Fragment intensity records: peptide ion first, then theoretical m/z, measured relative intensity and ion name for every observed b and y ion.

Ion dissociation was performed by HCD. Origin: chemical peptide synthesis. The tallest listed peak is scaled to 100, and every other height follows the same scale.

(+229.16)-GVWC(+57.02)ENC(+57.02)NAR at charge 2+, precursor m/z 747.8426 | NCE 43
-----
(175.119 | 69.0) "y1"
(246.156 | 18.0) "y2"
(287.192 | 100.0) "b1"
(360.199 | 12.0) "y3"
(386.260 | 81.0) "b2"
(520.230 | 10.0) "y4"
(572.339 | 54.0) "b3"
(634.273 | 33.0) "y5"
(732.370 | 29.0) "b4"
(763.315 | 15.0) "y6"
(861.413 | 24.0) "b5"
(923.346 | 12.0) "y7"
(975.456 | 12.0) "b6"
(1109.425 | 14.0) "y8"
(1135.486 | 3.0) "b7"
(1208.494 | 3.0) "y9"
(1249.529 | 2.0) "b8"
-----

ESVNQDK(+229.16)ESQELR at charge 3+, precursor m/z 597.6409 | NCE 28
-----
(175.119 | 50.0) "y1"
(217.082 | 16.7) "b2"
(288.203 | 31.0) "y2"
(417.246 | 14.3) "y3"
(430.193 | 2.4) "b4"
(545.304 | 16.7) "y4"
(559.822 | 52.4) "y7++"
(580.293 | 9.5) "b8++"
(617.335 | 83.3) "y8++"
(632.336 | 42.8) "y5"
(681.365 | 50.0) "y9++"
(738.386 | 100.0) "y10++"
(761.379 | 33.3) "y6"
(787.920 | 28.6) "y11++"
(831.436 | 14.3) "y12++"
-----

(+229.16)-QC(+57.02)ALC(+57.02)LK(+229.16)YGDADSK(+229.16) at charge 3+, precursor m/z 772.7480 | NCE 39
-----
(358.229 | 50.0) "b1"
(376.276 | 20.0) "y1"
(463.308 | 100.0) "y2"
(518.259 | 30.0) "b2"
(578.335 | 12.0) "y3"
(589.297 | 35.0) "b3"
(649.372 | 42.0) "y4"
(666.880 | 21.0) "b7++"
(671.374 | 6.0) "y8++"
(702.381 | 25.0) "b4"
(727.916 | 5.0) "y9++"
(748.412 | 5.0) "b8++"
(764.399 | 8.0) "y5"
(776.923 | 2.0) "b9++"
(807.932 | 5.0) "y10++"
(821.420 | 23.0) "y6"
(834.436 | 29.0) "b10++"
(862.411 | 19.0) "b5"
(864.474 | 5.0) "y11++"
(869.955 | 2.0) "b11++"
(899.992 | 3.0) "y12++"
(927.468 | 14.0) "b12++"
(970.984 | 2.0) "b13++"
(975.495 | 12.0) "b6"
(980.008 | 10.0) "y13++"
(984.484 | 21.0) "y7"
(1341.741 | 3.0) "y8"
-----